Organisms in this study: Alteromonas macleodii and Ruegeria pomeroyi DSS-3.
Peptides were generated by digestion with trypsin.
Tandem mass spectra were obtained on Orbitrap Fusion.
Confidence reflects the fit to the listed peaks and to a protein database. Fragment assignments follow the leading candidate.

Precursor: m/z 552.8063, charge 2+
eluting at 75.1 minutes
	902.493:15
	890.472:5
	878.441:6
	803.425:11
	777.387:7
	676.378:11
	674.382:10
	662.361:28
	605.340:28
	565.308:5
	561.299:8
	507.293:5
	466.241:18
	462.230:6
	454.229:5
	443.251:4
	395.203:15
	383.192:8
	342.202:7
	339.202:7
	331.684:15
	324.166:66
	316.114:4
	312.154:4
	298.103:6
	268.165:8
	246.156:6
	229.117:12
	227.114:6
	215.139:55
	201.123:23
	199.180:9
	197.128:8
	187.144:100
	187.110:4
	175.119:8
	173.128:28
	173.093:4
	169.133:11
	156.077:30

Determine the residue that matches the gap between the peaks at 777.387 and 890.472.
The gap equals 113.085 and corresponds to leucine or isoleucine (L/I), which has a residue mass of 113.084.

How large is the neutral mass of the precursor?
A neutral mass of 1103.598 Da follows from (m/z − 1.00728) × 2.

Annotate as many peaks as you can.
156.08 (y1 +H), 227.11 (y2 +A), 324.17 (y3 +P), 395.20 (y4 +A), 466.24 (y5 +A), 565.31 (y6 +V), 662.36 (y7 +P), 331.68 (y7++), 777.39 (y8 +D), 890.47 (y9 +L), 215.14 (b2 +TL), 443.25 (b4 +LD), 197.13 (b2-H2O), 187.14 (a2), 229.12 (int. LD), 268.17 (int. PVA), 312.15 (int. DPV), 339.20 (int. PVAA), 342.20 (int. LLD), 383.19 (int. DPVA), 507.29 (int. PVAAPA)

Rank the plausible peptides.
TLLDPVAAPAH, firm, 99%
Likely interfering peptide: TVVELVSEAR (2+, m/z 551.81): 175.12 (y1), 201.12 (b2), 246.16 (y2), 462.23 (y4), 561.30 (y5), 674.38 (y6), 803.43 (y7), 902.49 (y8)